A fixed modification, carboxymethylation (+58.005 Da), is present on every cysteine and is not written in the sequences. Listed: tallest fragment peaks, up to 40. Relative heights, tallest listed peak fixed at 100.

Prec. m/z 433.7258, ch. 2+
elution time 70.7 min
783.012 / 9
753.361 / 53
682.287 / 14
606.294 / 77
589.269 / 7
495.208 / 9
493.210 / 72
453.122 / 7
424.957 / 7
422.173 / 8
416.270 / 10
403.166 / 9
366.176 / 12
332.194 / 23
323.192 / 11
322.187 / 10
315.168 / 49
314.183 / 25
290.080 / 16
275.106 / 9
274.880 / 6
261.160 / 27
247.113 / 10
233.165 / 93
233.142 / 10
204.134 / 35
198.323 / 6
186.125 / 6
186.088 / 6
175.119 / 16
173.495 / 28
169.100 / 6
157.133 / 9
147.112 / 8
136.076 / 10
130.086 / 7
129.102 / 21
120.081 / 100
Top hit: IFLCQGK
How sure: 0.99
Modified residues: only the fixed ones | Theoretical neutral mass: 865.4368 Da | Precursor mass error: +0.3 ppm | Cleavages seen: 6 of 6 | Protein: Cell surface glycoprotein MUC18 (MCAM, P43121) | Location: 113-119 | Order taken from the database: none
Labelled peaks: immonium F = 120.081, y1-H2O = 129.102, y1-NH3 = 130.086, y1 = 147.112, int. QG = 186.088, y2-H2O = 186.125, y2 = 204.134, a2 = 233.165, int. LC-CO = 247.113, b2 = 261.160, int. LC = 275.106, int. CQ = 290.080, y3-H2O = 314.183, y3-NH3 = 315.168, y3 = 332.194, int. LCQ = 403.166, int. FLC = 422.173, y4 = 493.210, y5-NH3 = 589.269, y5 = 606.294, y6 = 753.361

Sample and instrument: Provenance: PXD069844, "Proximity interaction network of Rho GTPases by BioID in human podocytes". Sample from Homo sapiens. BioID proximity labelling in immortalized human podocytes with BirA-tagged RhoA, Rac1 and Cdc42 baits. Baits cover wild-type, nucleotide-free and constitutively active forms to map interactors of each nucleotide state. Doxycycline-induced BirA-Rho GTPase, 50 uM biotin 16 h, RIPA lysis, streptavidin pulldown, gel stacking band, trypsin digestion, nanoLC 3 h gradient, Orbitrap Fusion HCD, Mascot search. Conditions of this sample: material: immortalized podocytes, streptavidin pulldown. The peptides result from digestion with trypsin. The spectra were recorded on Orbitrap Fusion.